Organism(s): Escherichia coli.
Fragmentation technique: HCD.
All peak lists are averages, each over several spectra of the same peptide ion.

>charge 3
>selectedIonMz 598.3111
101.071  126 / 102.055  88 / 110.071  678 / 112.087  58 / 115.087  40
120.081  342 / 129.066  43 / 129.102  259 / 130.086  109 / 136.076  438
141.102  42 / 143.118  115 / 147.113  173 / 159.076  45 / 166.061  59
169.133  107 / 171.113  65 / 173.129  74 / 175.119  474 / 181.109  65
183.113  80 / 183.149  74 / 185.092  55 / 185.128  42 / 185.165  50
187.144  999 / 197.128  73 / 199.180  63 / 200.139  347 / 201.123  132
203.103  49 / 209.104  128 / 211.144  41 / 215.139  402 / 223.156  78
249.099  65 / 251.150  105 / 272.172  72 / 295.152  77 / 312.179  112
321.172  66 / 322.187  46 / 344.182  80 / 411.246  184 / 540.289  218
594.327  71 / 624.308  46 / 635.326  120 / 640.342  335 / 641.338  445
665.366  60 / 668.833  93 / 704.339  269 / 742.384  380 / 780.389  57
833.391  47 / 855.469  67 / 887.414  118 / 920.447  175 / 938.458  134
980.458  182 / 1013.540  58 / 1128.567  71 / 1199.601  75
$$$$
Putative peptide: TLELHADGTLTTEVHR
Estimated confidence: 99%
Modifications: none; Molecular formula: C76H125N23O27; Calculated mass: 1791.9115 Da; Protein match: 3',5'-cyclic adenosine monophosphate phosphodiesterase CpdA (cpdA, P0AEW4); Organism: Escherichia coli; Order not shown by the fragments: T1-L2, G8-T9
Peak labels: 175.119 y1, 312.179 y2, 411.246 y3, 540.289 y4, 641.338 y5, 321.172 y5²⁺, 742.384 y6, 855.469 y7, 1013.540 y9, 1128.567 y10, 1199.601 y11, 668.833 y12²⁺, 215.139 b2, 344.182 b3, 594.327 b5, 665.366 b6, 780.389 b7, 938.458 b9, 295.152 y2-NH3, 624.308 y5-NH3, 197.128 b2-H2O, 920.447 b9-H2O, 187.144 a2, 159.076 int. GT, 181.109 int. HA-CO, 185.092 int. TT-H2O, 203.103 int. TT, 209.104 int. HA, 223.156 int. LH-CO, 251.150 int. LH, 322.187 int. LHA, 102.055 immonium E, 110.071 immonium H, 112.087 immonium R-NH3